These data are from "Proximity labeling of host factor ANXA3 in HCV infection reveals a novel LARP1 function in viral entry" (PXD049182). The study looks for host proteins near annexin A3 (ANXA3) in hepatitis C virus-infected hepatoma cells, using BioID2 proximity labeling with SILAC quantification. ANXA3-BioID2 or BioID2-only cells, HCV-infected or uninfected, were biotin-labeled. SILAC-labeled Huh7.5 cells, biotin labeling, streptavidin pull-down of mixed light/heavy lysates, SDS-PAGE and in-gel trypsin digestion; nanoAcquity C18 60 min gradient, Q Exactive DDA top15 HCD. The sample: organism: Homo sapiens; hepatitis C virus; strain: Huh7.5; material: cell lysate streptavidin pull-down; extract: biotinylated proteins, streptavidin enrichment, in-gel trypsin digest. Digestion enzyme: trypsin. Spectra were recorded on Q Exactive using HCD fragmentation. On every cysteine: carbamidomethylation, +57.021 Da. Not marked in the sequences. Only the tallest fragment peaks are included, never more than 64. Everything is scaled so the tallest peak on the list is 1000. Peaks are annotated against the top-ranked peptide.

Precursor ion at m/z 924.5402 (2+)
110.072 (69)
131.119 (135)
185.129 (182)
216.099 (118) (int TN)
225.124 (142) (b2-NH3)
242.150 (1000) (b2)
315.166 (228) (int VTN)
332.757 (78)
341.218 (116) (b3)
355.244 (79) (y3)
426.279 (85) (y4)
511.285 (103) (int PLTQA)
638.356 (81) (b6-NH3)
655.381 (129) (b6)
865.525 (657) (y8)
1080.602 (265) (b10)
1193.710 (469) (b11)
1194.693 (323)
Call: LQVTNVLSQPLTQATVK[+8.0142]
Match confidence: 99%
Formula: C75[13C]6H142N20[15N]2O26; Precursor mass error: +2.8 ppm; Share of listed intensity explained: 82%; Bonds covered: 8 of 16; Protein match: Dolichyl-diphosphooligosaccharide--protein glycosyltransferase subunit 2 (RPN2, P04844); Order not shown by the fragments: L1-Q2, T4-V6, L7-Q9, T12-Q13, T15-K17